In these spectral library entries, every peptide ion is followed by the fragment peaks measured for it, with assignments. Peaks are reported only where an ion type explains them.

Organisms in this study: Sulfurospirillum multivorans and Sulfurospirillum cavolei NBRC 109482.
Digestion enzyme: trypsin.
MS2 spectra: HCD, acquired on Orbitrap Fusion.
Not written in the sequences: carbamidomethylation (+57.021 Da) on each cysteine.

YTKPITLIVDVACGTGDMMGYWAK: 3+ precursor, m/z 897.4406
129.102 ... 90 y1-H2O
130.086 ... 18 y1-NH3
133.043 ... 24 imm C(cam)
136.076 ... 65 imm Y
147.113 ... 48 y1
183.149 ... 26 int(PI-CO)
199.181 ... 41 int(LI-CO)
211.144 ... 30 int(PI)
215.103 ... 20 int(VD)
215.139 ... 26 int(IT)
218.150 ... 40 y2
227.175 ... 37 int(LI)
237.123 ... 19 a2
328.187 ... 22 int(IVD)
404.229 ... 61 y3
409.244 ... 19 b7++
425.276 ... 20 int(PITL)
465.787 ... 24 b8++
538.360 ... 17 int(PITLI)
567.294 ... 20 y4
572.835 ... 50 b10++
624.315 ... 66 y5
755.356 ... 37 y6
817.483 ... 83 b7
886.397 ... 37 y7
930.566 ... 61 b8
1001.423 ... 26 y8
1029.635 ... 18 b9
1058.444 ... 77 y9
1144.661 ... 72 b10
1159.491 ... 35 y10
1216.514 ... 100 y11
1376.545 ... 60 y12
1447.583 ... 40 y13
Certainty: secure

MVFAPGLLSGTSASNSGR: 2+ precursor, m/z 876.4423
104.053 ... 2 imm M
120.081 ... 7 imm F
155.082 ... 10 int(PG)
175.119 ... 2 y1
191.118 ... 3 int(FA-CO)
203.121 ... 34 a2
219.113 ... 5 int(FA)
226.119 ... 2 int(APG)
231.116 ... 57 b2
232.141 ... 2 y2
247.144 ... 4 int(VF)
268.166 ... 23 int(PGL)
318.181 ... 7 int(VFA)
319.173 ... 2 y3
339.203 ... 3 int(APGL)
360.174 ... 3 b3-H2O
378.185 ... 62 b3
381.250 ... 10 int(PGLL)
421.227 ... 7 a4
433.216 ... 3 y4
449.222 ... 15 b4
468.282 ... 4 int(PGLLS)
520.248 ... 6 y5
591.286 ... 6 y6
643.330 ... 9 y14-H2O++
652.335 ... 67 y14++
678.318 ... 10 y7
687.854 ... 12 y15++
716.382 ... 4 b7
779.366 ... 8 y8
829.466 ... 2 b8
836.387 ... 30 y9
867.437 ... 2 p-H2O++
905.409 ... 3 y10-H2O
923.420 ... 59 y10
1018.493 ... 2 y11-H2O
1036.504 ... 39 y11
1149.589 ... 6 y12
1206.609 ... 12 y13
1285.652 ... 3 y14-H2O
1286.644 ... 3 y14-NH3
1303.662 ... 100 y14
1374.700 ... 9 y15
1521.769 ... 5 y16
Certainty: secure

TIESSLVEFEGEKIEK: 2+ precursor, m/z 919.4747
120.081 ... 5 imm F
129.102 ... 32 y1-H2O
130.086 ... 5 y1-NH3
147.113 ... 16 y1
187.144 ... 100 a2
215.139 ... 56 b2
243.134 ... 4 int(IE)
258.145 ... 10 y2-H2O
276.155 ... 14 y2
286.103 ... 7 int(ESS-H2O)
304.114 ... 4 int(ESS)
326.171 ... 4 b3-H2O
330.166 ... 4 int(IES)
344.181 ... 21 b3
389.240 ... 10 y3
413.203 ... 5 b4-H2O
417.198 ... 6 int(IESS)
431.214 ... 7 b4
500.235 ... 20 b5-H2O
517.335 ... 16 y4
518.245 ... 7 b5
595.309 ... 13 y10-H2O++
613.320 ... 17 b6-H2O
631.330 ... 8 b6
646.376 ... 5 y5
703.399 ... 30 y6
704.369 ... 6 y12++
712.389 ... 8 b7-H2O
730.400 ... 5 b7
747.889 ... 15 y13++
803.406 ... 9 y14-H2O++
812.409 ... 38 y14++
832.443 ... 18 y7
910.467 ... 10 p-H2O++
979.510 ... 38 y8
1090.542 ... 13 y9-H2O
1108.553 ... 80 y9
1207.621 ... 70 y10
1320.706 ... 23 y11
1407.737 ... 17 y12
1494.776 ... 21 y13
1562.796 ... 5 b14
1605.804 ... 5 y14-H2O
1623.811 ... 22 y14
Certainty: secure

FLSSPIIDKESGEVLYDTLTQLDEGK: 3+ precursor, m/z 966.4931
120.081 ... 66 imm F
129.102 ... 11 y1-H2O
136.076 ... 23 imm Y
183.149 ... 7 int(PI-CO)
186.124 ... 9 y2-H2O
204.134 ... 24 y2
211.144 ... 9 int(PI)
227.175 ... 7 int(II)
230.113 ... 6 int(TQ)
233.165 ... 100 a2
261.160 ... 67 b2
279.097 ... 7 int(YD)
298.176 ... 6 int(SPI)
315.166 ... 13 y3-H2O
330.181 ... 14 b3-H2O
333.177 ... 20 y3
348.192 ... 15 b3
380.145 ... 8 int(YDT)
385.208 ... 8 int(LSSP)
417.213 ... 17 b4-H2O
435.223 ... 9 b4
439.255 ... 10 int(PIID)
448.204 ... 34 y4
561.288 ... 28 y5
567.349 ... 6 int(PIIDK)
627.351 ... 7 b6-H2O
672.320 ... 10 y6-NH3
689.347 ... 27 y6
702.358 ... 15 b13++
751.891 ... 14 b14++
790.395 ... 84 y7
808.431 ... 6 b15++
903.479 ... 34 y8
1004.526 ... 42 y9
1101.542 ... 10 y10-H2O
1119.553 ... 67 y10
1223.627 ... 8 y22-NH3++
1232.130 ... 19 y22++
1264.607 ... 9 y11-H2O
1282.617 ... 69 y11
1319.161 ... 19 y24++
1395.701 ... 27 y12
1403.705 ... 15 b13
1494.763 ... 8 y13
1502.776 ... 9 b14
1503.778 ... 11 b14 13C
1615.857 ... 7 b15
Certainty: secure

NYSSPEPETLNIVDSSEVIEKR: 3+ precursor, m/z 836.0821
136.076 ... 34 imm Y
175.119 ... 12 y1
199.108 ... 8 int(PE-CO)
201.123 ... 6 int(EV-CO)
227.103 ... 22 int(PE)
229.118 ... 5 int(EV)
250.119 ... 100 a2
261.087 ... 10 b2-NH3
278.113 ... 58 b2
303.214 ... 12 y2
310.140 ... 4 int(PET-H2O)
328.151 ... 7 int(PET)
347.135 ... 21 b3-H2O
348.119 ... 5 b3-NH3
365.146 ... 10 b3
432.257 ... 7 y3
434.167 ... 12 b4-H2O
441.235 ... 4 int(PETL)
453.198 ... 5 int(PEPE)
545.341 ... 7 y4
555.277 ... 6 int(PETLN)
644.408 ... 6 y5
668.363 ... 8 int(PETLNI)
773.453 ... 4 y6
801.940 ... 5 y14++
860.486 ... 6 y7
905.983 ... 5 y16-H2O++
906.479 ... 8 y16-NH3++
914.987 ... 80 y16++
947.517 ... 20 y8
979.510 ... 4 y17++
1019.526 ... 5 y18-NH3++
1028.035 ... 57 y18++
1062.544 ... 30 y9
1071.551 ... 18 y19++
1115.067 ... 18 y20++
1161.612 ... 33 y10
1274.696 ... 9 y11
1388.740 ... 16 y12
1501.827 ... 4 y13
Certainty: secure

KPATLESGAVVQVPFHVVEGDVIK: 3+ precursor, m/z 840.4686
110.071 ... 12 imm H
120.081 ... 12 imm F
129.102 ... 38 y1-H2O
130.086 ... 16 y1-NH3
147.113 ... 42 y1
226.155 ... 10 b2
228.134 ... 18 int(VQ)
260.197 ... 26 y2
270.145 ... 8 int(PAT)
359.265 ... 12 y3
382.187 ... 10 int(PFH)
398.240 ... 7 b4
477.766 ... 11 b10++
478.269 ... 11 b10++ 13C
481.256 ... 8 int(VPFH)
498.280 ... 23 y9++
511.324 ... 9 b5
527.301 ... 10 b11++
531.314 ... 10 y5
591.331 ... 14 b12++
620.341 ... 52 y11++
640.367 ... 10 b6
660.357 ... 9 y6
669.875 ... 11 y12++
759.426 ... 27 y7
797.769 ... 7 y23+++
831.461 ... 8 b16++
834.465 ... 16 p-H2O+++
834.798 ... 28 p-NH3+++
855.458 ... 28 b9
858.494 ... 25 y8
880.990 ... 7 b17++
954.526 ... 51 b10
995.552 ... 19 y9
1005.040 ... 9 y19++
1053.598 ... 29 b11
1081.069 ... 31 b21++
1130.603 ... 19 b22++
1142.621 ... 8 y10
1181.653 ... 27 b12
1187.145 ... 10 b23++
1239.674 ... 100 y11
1280.722 ... 29 b13
1338.742 ... 11 y12
Certainty: secure